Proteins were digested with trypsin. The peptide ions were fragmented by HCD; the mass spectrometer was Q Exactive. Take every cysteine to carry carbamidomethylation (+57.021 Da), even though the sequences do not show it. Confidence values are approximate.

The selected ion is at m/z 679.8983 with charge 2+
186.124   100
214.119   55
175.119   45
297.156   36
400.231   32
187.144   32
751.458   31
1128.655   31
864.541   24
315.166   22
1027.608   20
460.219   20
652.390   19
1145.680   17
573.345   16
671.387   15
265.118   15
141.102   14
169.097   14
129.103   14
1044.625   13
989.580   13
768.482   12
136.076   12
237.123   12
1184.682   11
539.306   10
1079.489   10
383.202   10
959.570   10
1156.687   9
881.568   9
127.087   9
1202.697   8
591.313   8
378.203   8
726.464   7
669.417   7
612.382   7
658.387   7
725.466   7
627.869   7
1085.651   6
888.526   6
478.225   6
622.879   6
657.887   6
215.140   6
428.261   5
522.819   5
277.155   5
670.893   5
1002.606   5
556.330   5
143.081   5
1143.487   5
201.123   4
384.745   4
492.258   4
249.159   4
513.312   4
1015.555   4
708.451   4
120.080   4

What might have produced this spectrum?
NVTYIVIRPQR
How sure: near certain

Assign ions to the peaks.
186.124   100 a(2)
214.119   55 b(2)
175.119   45 y(1)
297.156   36 b(3)-H2O
400.231   32 y(3)
187.144   32 n/a
751.458   31 y(6)-NH3
1128.655   31 y(9)-NH3
864.541   24 y(7)-NH3
315.166   22 b(3)
1027.608   20 y(8)-NH3
460.219   20 b(4)-H2O
652.390   19 y(5)-NH3
1145.680   17 y(9)
573.345   16 y(9) 2+
671.387   15 parent-NH3 2+
265.118   15 int(TY)
141.102   14 n/a
169.097   14 n/a
129.103   14 n/a
1044.625   13 y(8)
989.580   13 n/a
768.482   12 y(6)
136.076   12 immonium Y
237.123   12 int(TY-CO)
1184.682   11 b(10)
539.306   10 y(4)-NH3
1079.489   10 n/a
383.202   10 y(3)-NH3
959.570   10 b(8)
1156.687   9 a(10)
881.568   9 y(7)
127.087   9 n/a
1202.697   8 n/a
591.313   8 b(5)
378.203   8 int(TYI)
726.464   7 n/a
669.417   7 y(5)
612.382   7 n/a
658.387   7 n/a
725.466   7 n/a
627.869   7 n/a
1085.651   6 n/a
888.526   6 n/a
478.225   6 b(4)
622.879   6 y(10) 2+
657.887   6 n/a
215.140   6 n/a
428.261   5 n/a
522.819   5 y(8) 2+
277.155   5 int(YI)
670.893   5 parent-H2O 2+
1002.606   5 n/a
556.330   5 y(4)
143.081   5 n/a
1143.487   5 n/a
201.123   4 int(VT)
384.745   4 y(6) 2+
492.258   4 n/a
249.159   4 int(YI-CO)
513.312   4 n/a
1015.555   4 n/a
708.451   4 n/a
120.080   4 n/a